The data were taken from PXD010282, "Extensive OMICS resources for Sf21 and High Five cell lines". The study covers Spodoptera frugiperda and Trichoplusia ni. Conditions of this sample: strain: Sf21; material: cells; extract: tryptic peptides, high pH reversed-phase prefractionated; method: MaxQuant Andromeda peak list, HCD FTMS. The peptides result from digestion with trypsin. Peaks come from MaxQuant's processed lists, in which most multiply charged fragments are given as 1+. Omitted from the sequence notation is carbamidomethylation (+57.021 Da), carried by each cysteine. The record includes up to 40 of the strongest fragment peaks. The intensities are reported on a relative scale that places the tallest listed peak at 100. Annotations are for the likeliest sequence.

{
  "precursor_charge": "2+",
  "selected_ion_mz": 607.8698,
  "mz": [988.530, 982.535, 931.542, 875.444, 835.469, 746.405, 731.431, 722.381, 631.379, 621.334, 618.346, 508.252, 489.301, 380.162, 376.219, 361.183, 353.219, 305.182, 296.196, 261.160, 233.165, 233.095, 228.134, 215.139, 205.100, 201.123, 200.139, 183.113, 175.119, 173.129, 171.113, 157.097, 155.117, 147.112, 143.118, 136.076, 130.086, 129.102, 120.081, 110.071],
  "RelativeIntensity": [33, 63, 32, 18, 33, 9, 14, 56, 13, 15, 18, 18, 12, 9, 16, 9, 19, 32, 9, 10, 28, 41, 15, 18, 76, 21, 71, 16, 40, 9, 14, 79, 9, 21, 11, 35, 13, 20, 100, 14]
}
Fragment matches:
m/z 147.112: y1
m/z 305.182: y3
m/z 376.219: y4
m/z 489.301: y5
m/z 618.346: y6
m/z 731.431: y7
m/z 931.542: y9
m/z 171.113: b2
m/z 129.102: y1-H2O
m/z 130.086: y1-NH3
m/z 353.219: b4-H2O
m/z 143.118: a2
Match: LGISLIELATGK, 0.99
PTMs: none | Calculated monoisotopic mass: 1213.7282 Da | Mass error: -2.6 ppm | Cleavages seen: 8 of 11 | Measured neutral mass: 1213.725 Da | Peptide ends: one end was not made by the enzyme | Residues the ladder does not order: L1-G2, S4-L5, T10-G11